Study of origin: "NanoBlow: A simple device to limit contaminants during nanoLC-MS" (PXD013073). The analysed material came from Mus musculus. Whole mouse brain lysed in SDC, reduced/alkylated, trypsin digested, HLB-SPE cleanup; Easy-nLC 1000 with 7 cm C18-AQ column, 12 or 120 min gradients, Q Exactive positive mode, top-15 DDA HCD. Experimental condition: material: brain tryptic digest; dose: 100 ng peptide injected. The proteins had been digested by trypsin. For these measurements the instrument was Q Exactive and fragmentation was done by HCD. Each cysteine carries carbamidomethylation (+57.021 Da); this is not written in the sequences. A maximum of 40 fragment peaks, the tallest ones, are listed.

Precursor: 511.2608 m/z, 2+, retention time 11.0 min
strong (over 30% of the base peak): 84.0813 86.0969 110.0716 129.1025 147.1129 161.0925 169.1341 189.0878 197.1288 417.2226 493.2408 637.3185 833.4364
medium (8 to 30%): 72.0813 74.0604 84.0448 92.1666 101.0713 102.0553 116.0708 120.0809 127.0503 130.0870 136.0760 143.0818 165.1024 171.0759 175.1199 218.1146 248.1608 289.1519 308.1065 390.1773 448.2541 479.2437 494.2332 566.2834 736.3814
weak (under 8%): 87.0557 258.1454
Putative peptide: TSPVASGSTSK 0.99
Formula: C41H72N12O18
Precursor mass error: -1.7 ppm
Bonds covered: 6 of 10
Source protein: Centrosomal protein of 170 kDa (Cep170, Q6A065)
Protein positions: 1068-1078
Species: Mus musculus
Observed mass: 1020.507 Da
Assignments: 417.22 (y9++) | 84.08 (immonium K-NH3) | 169.13 (int(PV-CO)) | 637.32 (y7) | 129.10 (y1-H2O) | 147.11 (y1) | 161.09 (a2) | 197.13 (int(PV)) | 189.09 (b2) | 833.44 (y9) | 72.08 (immonium V) | 130.09 (y1-NH3) | 74.06 (a1) | 566.28 (y6) | 736.38 (y8) | 171.08 (b2-H2O) | 479.24 (y5) | 258.15 (a3)